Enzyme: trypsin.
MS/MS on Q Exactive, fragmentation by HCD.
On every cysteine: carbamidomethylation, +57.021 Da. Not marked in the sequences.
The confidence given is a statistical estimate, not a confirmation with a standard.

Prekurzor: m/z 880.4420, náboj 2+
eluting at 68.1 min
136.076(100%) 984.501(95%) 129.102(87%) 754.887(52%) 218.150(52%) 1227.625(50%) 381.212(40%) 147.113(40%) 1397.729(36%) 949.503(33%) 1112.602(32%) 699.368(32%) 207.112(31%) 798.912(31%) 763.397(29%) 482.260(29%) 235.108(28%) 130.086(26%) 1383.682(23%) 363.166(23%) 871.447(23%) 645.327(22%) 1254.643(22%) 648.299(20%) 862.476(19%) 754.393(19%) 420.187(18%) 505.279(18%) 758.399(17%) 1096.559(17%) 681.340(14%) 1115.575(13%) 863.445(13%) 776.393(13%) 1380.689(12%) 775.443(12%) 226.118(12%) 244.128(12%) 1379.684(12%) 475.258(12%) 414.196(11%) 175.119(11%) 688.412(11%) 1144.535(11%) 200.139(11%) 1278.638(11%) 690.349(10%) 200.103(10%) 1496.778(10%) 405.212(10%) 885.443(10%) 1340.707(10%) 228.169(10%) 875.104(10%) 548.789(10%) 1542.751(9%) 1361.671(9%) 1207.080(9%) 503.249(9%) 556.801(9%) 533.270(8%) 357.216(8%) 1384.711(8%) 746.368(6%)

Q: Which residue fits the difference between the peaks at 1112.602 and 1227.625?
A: Measured gap 115.023 versus residue mass 115.027: a match to aspartate (D).

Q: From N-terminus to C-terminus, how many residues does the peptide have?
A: A total of 15 residues.

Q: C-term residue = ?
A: Lysine (K)

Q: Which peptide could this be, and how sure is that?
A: YAQGLDKPELYTYAK (90%)

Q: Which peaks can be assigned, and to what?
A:
129.10,y1-H2O+
130.09,y1-NH3+
136.08,immonium Y
147.11,y1+
200.10,int. AQ
200.14,y2-H2O+
207.11,a2+
218.15,y2+
235.11,b2+
244.13,int. DK
363.17,b3+
381.21,y3+
414.20,int. QGLD
420.19,b4+
482.26,y4+
503.25,int. PELY
505.28,a5+
533.27,b5+
556.80,y9++
645.33,y5+
648.30,b6+
681.34,b12-H2O++
690.35,b12++
699.37,y12++
754.39,y13-H2O++
754.89,y13-NH3++
763.40,y13++
776.39,b7+
798.91,y14++
871.45,parent-H2O++
984.50,y8+
1112.60,y9+
1115.58,b10+
1227.63,y10+
1278.64,b11+
1340.71,y11+
1361.67,b12-H2O+
1379.68,b12+
1380.69,b12+ 13C
1397.73,y12+
1542.75,b13+

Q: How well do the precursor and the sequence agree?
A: The m/z calculates to 880.4487, so the error is -7.6 ppm.

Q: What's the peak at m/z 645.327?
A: Peak m/z 645.327 -> y5+: the last 5 residues (YTYAK), charge 1+.

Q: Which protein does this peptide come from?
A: pyridoxal 5'-phosphate synthase (glutamine hydrolyzing) (NEMVEDRAFT_v1g194582, A7SXL5), residues 208 to 222.